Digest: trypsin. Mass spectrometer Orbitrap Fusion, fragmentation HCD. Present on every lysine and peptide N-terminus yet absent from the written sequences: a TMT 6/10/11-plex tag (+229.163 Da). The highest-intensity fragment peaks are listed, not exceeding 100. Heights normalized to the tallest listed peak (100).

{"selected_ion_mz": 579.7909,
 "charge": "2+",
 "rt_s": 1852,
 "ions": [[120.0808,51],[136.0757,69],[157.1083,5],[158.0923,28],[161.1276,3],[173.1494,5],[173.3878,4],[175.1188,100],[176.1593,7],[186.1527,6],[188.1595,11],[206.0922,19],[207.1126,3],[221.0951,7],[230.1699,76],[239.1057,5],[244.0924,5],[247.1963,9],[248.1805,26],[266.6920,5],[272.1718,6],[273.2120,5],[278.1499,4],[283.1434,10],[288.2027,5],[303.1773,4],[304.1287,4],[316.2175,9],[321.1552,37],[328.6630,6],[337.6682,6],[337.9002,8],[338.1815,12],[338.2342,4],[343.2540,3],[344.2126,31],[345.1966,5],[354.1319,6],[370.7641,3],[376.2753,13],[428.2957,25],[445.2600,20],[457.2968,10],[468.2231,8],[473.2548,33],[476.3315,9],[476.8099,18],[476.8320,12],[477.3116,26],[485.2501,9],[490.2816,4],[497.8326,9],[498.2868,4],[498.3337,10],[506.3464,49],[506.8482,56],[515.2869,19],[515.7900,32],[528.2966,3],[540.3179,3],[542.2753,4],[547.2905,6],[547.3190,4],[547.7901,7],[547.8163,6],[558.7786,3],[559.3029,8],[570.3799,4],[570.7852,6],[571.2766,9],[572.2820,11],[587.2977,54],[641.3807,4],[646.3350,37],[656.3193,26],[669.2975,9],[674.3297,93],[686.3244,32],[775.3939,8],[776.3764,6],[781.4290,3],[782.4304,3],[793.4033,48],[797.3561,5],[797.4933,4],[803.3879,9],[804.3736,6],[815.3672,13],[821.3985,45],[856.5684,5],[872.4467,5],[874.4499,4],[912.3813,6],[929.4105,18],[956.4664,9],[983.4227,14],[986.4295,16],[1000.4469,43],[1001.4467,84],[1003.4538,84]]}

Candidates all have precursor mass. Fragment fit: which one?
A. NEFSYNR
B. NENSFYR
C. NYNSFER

Choice B, NENSFYR. Matched ions (b and y): 5 for A, 11 for B and 3 for C.

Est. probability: 99%
Peaks accounted for: 175.1188 y1+, 338.1815 y2+, 485.2501 y3+, 572.2820 y4+, 686.3244 y5+, 815.3672 y6+, 344.2126 b1+, 473.2548 b2+, 587.2977 b3+, 674.3297 b4+, 821.3985 b5+, 157.1083 y1-H2O+, 158.0923 y1-NH3+, 321.1552 y2-NH3+, 468.2231 y3-NH3+, 669.2975 y5-NH3+, 797.3561 y6-H2O+, 656.3193 b4-H2O+, 803.3879 b5-H2O+, 804.3736 b5-NH3+, 316.2175 a1+, 445.2600 a2+, 559.3029 a3+, 646.3350 a4+, 793.4033 a5+, 570.7852 precursor-H2O++, 571.2766 precursor-NH3++, 244.0924 internal EN, 120.0808 imm(F), 136.0757 imm(Y), 230.1699 whole tag